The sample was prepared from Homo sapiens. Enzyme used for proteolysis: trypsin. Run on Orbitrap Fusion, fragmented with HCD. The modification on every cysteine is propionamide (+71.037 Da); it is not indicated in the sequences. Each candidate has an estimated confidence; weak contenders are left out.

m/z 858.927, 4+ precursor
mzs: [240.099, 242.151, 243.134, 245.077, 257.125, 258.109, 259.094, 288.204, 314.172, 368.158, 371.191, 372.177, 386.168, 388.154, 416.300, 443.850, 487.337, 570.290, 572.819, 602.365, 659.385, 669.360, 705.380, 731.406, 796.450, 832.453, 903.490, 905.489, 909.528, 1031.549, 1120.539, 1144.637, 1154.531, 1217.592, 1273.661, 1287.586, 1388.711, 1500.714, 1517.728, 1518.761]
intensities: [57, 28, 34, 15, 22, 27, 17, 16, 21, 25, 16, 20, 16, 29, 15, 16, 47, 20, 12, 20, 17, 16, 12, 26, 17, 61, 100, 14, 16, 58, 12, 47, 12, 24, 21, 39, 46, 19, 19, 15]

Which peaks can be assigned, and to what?
288.204 [y2 +LR] | 416.300 [y3 +K] | 487.337 [y4 +A] | 602.365 [y5 +D] | 731.406 [y6 +E] | 832.453 [y7 +T] | 903.490 [y8 +A] | 1031.549 [y9 +Q] | 1144.637 [y10 +L] | 572.819 [y10^2] | 1388.711 [y12 +DE] | 314.172 [b3 +ALE] | 570.290 [b5 +QQ] | 669.360 [b6 +V] | 1500.714 [y13-NH3] | 240.099 [internal-EQ-H2O] | 242.151 [internal-QL] | 243.134 [internal-LE] | 245.077 [internal-ED] | 257.125 [internal-QQ] | 258.109 [internal-EQ] | 259.094 [internal-EE] | 368.158 [internal-EQQ-H2O] | 371.191 [internal-LEQ] | 372.177 [internal-LEE] | 386.168 [internal-EQQ]

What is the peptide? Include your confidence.
ALEQQVEEM(+15.99)KTQLEELEDELQATEDAKLR - 99%

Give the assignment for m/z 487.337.
m/z 487.337 = y4; the last 4 residues (AKLR), charge 1+.

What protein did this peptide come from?
Myosin-9 (MYH9, P35579), residues 1529 to 1557.

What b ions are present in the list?
b3, b5 and b6.